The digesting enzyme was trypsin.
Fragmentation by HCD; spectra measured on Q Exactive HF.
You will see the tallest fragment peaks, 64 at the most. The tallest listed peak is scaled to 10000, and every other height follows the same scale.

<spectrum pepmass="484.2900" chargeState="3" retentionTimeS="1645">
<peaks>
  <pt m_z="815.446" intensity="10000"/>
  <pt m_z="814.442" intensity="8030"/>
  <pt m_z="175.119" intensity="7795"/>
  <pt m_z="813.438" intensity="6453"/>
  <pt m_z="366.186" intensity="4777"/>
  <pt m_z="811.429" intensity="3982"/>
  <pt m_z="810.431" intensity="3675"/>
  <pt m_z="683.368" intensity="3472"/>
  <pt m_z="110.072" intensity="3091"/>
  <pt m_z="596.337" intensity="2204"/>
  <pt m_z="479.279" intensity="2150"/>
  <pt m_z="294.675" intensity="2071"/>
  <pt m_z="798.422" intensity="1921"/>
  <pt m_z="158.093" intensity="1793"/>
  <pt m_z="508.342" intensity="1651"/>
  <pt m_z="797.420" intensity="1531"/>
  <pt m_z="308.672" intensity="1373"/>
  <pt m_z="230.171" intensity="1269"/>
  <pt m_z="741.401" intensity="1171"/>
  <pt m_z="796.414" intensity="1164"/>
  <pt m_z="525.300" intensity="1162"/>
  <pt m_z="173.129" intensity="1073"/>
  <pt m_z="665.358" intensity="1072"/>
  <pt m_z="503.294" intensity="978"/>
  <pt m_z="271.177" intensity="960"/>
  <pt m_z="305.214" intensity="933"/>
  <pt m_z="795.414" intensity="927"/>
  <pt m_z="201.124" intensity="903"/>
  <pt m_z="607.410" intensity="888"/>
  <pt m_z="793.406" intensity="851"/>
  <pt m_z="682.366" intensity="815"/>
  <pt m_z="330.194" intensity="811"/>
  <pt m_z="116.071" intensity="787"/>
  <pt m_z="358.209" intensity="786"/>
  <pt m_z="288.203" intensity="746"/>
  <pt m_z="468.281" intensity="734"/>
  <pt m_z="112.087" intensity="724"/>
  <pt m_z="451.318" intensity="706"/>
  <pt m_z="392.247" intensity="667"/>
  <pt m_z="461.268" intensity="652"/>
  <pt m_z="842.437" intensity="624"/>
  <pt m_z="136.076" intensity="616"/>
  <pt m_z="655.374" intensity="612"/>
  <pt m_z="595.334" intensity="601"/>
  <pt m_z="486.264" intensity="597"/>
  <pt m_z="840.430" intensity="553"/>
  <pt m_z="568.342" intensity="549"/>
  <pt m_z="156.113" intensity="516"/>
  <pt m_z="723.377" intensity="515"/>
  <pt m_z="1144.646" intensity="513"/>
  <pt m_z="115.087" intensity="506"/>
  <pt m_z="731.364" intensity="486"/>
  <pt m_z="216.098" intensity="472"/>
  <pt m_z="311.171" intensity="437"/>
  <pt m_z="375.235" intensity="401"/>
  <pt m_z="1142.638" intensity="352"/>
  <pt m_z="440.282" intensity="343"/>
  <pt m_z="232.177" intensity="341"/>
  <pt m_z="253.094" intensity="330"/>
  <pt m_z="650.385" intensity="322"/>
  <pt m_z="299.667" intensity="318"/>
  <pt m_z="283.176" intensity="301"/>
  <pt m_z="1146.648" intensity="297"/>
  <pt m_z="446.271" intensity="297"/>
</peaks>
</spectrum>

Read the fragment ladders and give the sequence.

The neutral mass is 1449.848 Da for the 3+ precursor at m/z 484.2900.

In the y series, reading runs from the C-terminus and begins at water plus a proton (19.018):
y1 451.318: +432.300 = K(+304.21)
y2 508.342: +57.024 = G
y3 607.410: +99.068 = V
Between the last y ion and the whole peptide (MH+): 843.45 = a gap, not read here

b series (read from the N-terminus; start 1.007, a proton):
b1 392.247: +391.240 = S with the terminal +304.21
b2 479.279: +87.032 = S
b4 731.364: +252.085 = a gap that fits D + H (order open)

b 731.364 plus y 607.410 differs from the neutral mass plus two protons by 113.09 = L/I

From these steps alone: [TMTpro]-SS(252.085 Da)LVGK[TMTpro]. Each L may be isoleucine.

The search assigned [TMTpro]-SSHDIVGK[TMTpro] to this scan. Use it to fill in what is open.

Gap 252.085 -> HD (252.086)
Its calculated mass is 1449.844 Da, and the precursor gives 1449.848.

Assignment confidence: 0.99
Matched peaks: Imm-H = 110.07; b3-H2O²⁺ = 299.67; whole tag = 305.21; b3²⁺ = 308.67; b4²⁺ = 366.19; b1 = 392.25; y1 = 451.32; b2-H2O = 461.27; b2 = 479.28; y2 = 508.34; y3 = 607.41; b4 = 731.36